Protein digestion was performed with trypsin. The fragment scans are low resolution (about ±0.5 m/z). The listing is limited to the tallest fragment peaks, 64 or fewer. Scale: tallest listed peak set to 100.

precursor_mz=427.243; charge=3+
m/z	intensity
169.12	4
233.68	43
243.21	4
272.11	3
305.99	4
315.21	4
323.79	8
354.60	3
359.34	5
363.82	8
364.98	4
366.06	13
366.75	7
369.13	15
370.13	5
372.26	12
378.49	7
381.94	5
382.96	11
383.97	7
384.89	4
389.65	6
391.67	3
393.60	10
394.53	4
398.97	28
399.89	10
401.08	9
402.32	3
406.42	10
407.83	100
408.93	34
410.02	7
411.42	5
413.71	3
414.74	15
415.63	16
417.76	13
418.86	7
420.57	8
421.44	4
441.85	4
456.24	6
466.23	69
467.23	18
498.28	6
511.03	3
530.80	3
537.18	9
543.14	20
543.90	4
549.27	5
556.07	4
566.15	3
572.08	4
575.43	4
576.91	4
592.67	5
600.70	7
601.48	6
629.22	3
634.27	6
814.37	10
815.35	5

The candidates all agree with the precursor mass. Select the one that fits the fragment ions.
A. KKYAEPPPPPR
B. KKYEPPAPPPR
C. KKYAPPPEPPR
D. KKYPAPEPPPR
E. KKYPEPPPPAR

B, that is, KKYEPPAPPPR.

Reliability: high
Assignments: y(4)++ 233.68, y(2) 272.11, y(7)++ 366.06, y(3) 369.13, y(3) 13C 370.13, b(6)++ 372.26, b(7)++ 407.83, b(8)++ 456.24, y(4) 466.23, y(4) 13C 467.23, y(5) 537.18, b(4) 549.27, y(6) 634.27, b(7) 814.37, b(7) 13C 815.35